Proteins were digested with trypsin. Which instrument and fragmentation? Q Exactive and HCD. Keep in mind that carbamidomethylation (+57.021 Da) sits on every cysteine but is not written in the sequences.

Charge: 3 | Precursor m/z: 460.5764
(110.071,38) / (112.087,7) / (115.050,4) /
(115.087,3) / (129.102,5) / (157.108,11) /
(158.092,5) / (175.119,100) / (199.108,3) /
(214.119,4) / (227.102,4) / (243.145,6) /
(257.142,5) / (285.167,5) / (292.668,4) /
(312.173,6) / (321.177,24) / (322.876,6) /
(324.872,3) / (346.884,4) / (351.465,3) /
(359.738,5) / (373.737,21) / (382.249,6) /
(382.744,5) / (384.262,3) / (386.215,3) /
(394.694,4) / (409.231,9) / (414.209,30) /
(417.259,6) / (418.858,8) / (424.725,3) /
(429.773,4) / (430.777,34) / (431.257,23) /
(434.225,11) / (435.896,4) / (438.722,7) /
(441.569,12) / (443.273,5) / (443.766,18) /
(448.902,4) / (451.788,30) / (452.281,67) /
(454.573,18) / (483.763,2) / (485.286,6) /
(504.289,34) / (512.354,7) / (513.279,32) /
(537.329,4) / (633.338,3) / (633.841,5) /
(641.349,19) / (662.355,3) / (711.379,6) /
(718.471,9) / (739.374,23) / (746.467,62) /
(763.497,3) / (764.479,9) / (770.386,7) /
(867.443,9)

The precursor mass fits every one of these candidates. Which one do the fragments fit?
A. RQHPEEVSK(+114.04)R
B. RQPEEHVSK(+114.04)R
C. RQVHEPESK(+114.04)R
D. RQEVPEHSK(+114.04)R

D; RQEVPEHSK(+114.04)R.

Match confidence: 99%
Matched peaks:
175.119: y1
417.259: y2
504.289: y3
641.349: y4
321.177: y4++
770.386: y5
867.443: y6
434.225: y6++
483.763: y7++
285.167: b2
414.209: b3
513.279: b4
257.142: b4++
739.374: b6
438.722: b7++
157.108: y1-H2O
158.092: y1-NH3
312.173: y4-H2O++
386.215: a3
485.286: a4
711.379: a6
454.573: parent-H2O+++
199.108: int. PE-CO
227.102: int. PE
110.071: H immonium
112.087: R-NH3 immonium